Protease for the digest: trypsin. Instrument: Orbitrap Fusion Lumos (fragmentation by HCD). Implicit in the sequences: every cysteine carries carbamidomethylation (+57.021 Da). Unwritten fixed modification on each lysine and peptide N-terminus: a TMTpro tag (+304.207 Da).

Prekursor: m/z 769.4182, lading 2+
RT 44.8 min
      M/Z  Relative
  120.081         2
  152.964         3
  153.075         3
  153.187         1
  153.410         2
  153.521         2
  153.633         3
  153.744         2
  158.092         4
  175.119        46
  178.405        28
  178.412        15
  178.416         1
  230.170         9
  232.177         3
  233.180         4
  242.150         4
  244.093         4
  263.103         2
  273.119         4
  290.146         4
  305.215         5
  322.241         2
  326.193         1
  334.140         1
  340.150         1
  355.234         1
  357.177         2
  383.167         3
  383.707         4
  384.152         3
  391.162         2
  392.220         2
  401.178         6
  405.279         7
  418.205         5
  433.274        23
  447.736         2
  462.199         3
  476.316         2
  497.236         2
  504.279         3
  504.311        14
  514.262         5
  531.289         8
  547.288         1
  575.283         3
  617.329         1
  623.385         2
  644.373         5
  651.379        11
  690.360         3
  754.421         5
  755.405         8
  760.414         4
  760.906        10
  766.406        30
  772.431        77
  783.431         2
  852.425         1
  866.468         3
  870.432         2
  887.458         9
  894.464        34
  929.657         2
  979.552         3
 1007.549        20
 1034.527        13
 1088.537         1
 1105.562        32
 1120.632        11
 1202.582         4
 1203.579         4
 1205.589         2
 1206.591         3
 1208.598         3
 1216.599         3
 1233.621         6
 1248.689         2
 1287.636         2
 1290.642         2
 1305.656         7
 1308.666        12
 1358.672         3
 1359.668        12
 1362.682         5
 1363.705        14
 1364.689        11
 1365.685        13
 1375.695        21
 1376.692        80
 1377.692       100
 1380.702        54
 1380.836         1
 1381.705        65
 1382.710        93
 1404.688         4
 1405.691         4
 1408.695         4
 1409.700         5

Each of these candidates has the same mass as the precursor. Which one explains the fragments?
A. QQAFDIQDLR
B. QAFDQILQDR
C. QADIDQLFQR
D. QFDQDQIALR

Option B.

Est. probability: 99%
What each peak is: y1 at 175.12 | y2 at 290.15 | y3 at 418.21 | y4 at 531.29 | y5 at 644.37 | y6 at 772.43 | y7 at 887.46 | y8 at 1034.53 | y9 at 1105.56 | b1 at 433.27 | b2 at 504.31 | b3 at 651.38 | b4 at 766.41 | b5 at 894.46 | b6 at 1007.55 | b7 at 1120.63 | b8 at 1248.69 | y1-NH3 at 158.09 | y2-NH3 at 273.12 | y3-NH3 at 401.18 | y4-NH3 at 514.26 | y6-H2O at 754.42 | y6-NH3 at 755.41 | y7-NH3 at 870.43 | y9-NH3 at 1088.54 | a1 at 405.28 | a2 at 476.32 | a3 at 623.39 | a5 at 866.47 | a6 at 979.55 | p-H2O^2 at 760.41 | p-NH3^2 at 760.91 | int(AFD) at 334.14 | int(QIL) at 355.23 | int(DQI) at 357.18 | int(FDQ) at 391.16 | int(AFDQ) at 462.20 | immonium F at 120.08 | cleaved tag at 305.22